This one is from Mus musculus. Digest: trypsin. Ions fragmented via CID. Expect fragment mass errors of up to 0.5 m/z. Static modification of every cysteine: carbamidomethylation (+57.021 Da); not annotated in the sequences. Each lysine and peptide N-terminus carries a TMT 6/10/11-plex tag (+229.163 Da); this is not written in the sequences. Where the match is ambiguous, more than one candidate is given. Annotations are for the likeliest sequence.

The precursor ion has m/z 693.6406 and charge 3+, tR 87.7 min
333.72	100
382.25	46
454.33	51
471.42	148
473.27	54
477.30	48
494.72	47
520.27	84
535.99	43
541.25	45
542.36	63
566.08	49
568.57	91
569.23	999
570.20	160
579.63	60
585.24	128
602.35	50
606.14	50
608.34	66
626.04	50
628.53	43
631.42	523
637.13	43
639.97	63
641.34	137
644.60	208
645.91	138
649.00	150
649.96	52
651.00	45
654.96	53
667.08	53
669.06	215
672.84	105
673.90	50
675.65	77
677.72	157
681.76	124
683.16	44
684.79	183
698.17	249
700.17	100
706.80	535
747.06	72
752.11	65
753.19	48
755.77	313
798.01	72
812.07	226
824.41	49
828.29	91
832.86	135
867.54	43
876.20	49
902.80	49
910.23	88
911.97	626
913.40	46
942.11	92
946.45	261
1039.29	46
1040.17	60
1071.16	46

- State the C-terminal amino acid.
  Alanine (A).

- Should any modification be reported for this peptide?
  Yes, the peptide carries phosphorylation on S15.

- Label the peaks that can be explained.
  683.16	y6
755.77	y13^2
569.23	b3
641.34	b9^2
832.86	b12^2
911.97	b14^2
454.33	y5-98
700.17	y7-98
828.29	y8-98
568.57	b8-18^2
946.45	b15-98^2
585.24	y6-98 or y10^2
706.80	y13-98^2 or y12^2
812.07	y15-98^2 or y14^2
570.20	b3+i

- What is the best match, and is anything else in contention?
  EPLPPFENQDMHSAS[+79.9663]A
Probability correct: 85%
Close rivals: EPLPPFENQDMHS[+79.9663]ASA 15%

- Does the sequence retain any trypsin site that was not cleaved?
  Missed cleavages: none.

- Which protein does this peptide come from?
  Phosphatidate phosphatase LPIN1 (Lpin1, Q91ZP3), residues 909 to 924.

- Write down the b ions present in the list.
  b3, b9, b12 and b14.